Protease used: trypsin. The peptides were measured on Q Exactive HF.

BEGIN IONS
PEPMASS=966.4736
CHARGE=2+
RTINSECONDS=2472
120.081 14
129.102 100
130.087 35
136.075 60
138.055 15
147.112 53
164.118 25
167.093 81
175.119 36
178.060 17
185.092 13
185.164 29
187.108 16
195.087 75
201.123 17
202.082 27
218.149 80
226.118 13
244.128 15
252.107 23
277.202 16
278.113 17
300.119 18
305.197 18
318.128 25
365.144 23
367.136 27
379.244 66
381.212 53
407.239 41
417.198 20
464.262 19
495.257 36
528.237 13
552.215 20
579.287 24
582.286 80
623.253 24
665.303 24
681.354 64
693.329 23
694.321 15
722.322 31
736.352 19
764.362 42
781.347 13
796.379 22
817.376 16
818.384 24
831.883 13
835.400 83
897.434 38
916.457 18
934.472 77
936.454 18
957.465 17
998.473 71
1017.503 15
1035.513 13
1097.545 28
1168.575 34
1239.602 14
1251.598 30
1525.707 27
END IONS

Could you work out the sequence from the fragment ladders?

From precursor m/z 966.4736 and charge 2+, the neutral mass comes to 1930.933 Da.

The y series goes from the C-terminus, and its starting value is water plus a proton (19.018):
y1 147.112: +128.094 = K
y2 218.149: +71.037 = A
y3 381.212: +163.063 = Y
y4 495.257: +114.045 = N
y5 582.286: +87.029 = S
y6 681.354: +99.068 = V
y7 796.379: +115.025 = D
y8 897.434: +101.055 = T
y9 998.473: +101.039 = T
y10 1097.545: +99.072 = V
y11 1168.575: +71.030 = A
y12 1239.602: +71.027 = A
y 1525.707: +286.105 = an unread stretch
Step from the final y ion to the whole peptide (MH+): 406.23 = an unread stretch

In the b series, reading runs from the N-terminus and begins at a proton (1.007):
b 407.239: +406.232 = an unread stretch
b 464.262: +57.023 = G
b 579.287: +115.025 = D
b 693.329: +114.042 = N
b 764.362: +71.033 = A
b 835.400: +71.038 = A
b 934.472: +99.072 = V
b 1035.513: +101.041 = T
b 1251.598: +216.085 = possibly C + L/I, or D + T, or E + S

These singly charged ions give only part of the sequence: (406.232 Da)GDNAAVTTDVSNYAK.

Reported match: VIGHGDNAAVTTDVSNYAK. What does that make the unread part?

406.232: VIGH, 406.233 by calculation
Total: 1930.938 Da calculated, 1930.933 Da from the precursor.

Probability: 0.99
Assignments:
129.102,y1-18
130.087,y1-17
136.075,Y immonium
147.112,y1
167.093,internal GH-28
185.164,a2
187.108,internal VS
195.087,internal GH
201.123,y2-17
202.082,internal SN
218.149,y2
252.107,internal GHG
278.113,internal NY
300.119,internal TTD-18
318.128,internal TTD
365.144,internal SNY
367.136,internal GHGD
379.244,a4
381.212,y3
407.239,b4
417.198,internal VTTD
464.262,b5
495.257,y4
579.287,b6
582.286,y5
681.354,y6
693.329,b7
764.362,b8
796.379,y7
818.384,b9-17
831.883,y16^2
835.400,b9
897.434,y8
916.457,b10-18
934.472,b10
957.465,precursor-18^2
998.473,y9
1017.503,b11-18
1035.513,b11
1097.545,y10
1168.575,y11
1239.602,y12
1251.598,b13
1525.707,y15